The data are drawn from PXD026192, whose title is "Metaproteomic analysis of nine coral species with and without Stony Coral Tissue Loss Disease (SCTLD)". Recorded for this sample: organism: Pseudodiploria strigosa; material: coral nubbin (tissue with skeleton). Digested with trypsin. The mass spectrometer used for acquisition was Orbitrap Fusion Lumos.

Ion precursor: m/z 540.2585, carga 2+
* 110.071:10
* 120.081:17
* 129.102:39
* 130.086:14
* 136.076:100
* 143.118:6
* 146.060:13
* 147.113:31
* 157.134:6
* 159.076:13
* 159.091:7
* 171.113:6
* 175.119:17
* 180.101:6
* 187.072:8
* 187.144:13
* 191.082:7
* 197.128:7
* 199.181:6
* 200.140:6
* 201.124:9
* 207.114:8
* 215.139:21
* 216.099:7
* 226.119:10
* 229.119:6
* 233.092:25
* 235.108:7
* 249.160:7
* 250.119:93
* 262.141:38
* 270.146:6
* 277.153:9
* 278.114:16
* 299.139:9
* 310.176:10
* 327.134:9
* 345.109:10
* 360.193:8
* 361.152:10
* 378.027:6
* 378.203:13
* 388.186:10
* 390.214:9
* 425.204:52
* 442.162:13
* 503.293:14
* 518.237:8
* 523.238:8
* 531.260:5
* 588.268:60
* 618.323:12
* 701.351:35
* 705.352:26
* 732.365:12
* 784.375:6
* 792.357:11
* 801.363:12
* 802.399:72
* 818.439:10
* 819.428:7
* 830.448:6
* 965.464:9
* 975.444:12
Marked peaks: y1 +K (147.113), y2 +D (262.141), y3 +Y (425.204), y4 +Y (588.268), y5 +I (701.351), y6 +T (802.399), y7 +Y (965.464), b2 +NY (278.114), y1-18 (129.102), y1-17 (130.086), b3-18 (361.152), a2 (250.119), TI-28 internal (187.144), TI-18 internal (197.128), TI internal (215.139), IY-28 internal (249.160), IY internal (277.153), YY-28 internal (299.139), YY internal (327.134), YTI-18 internal (360.193), YTI internal (378.203), YYD internal (442.162), immonium Y (136.076)
Putative peptide: NYTIYYDK [confident, 99%]
Mods: none | Molecular formula: C51H70N10O16 | Calculated mass: 1078.4971 Da | Share of listed intensity explained: 63% | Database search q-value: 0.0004 | Neutral mass: 1078.502 Da | Order not shown by the fragments: none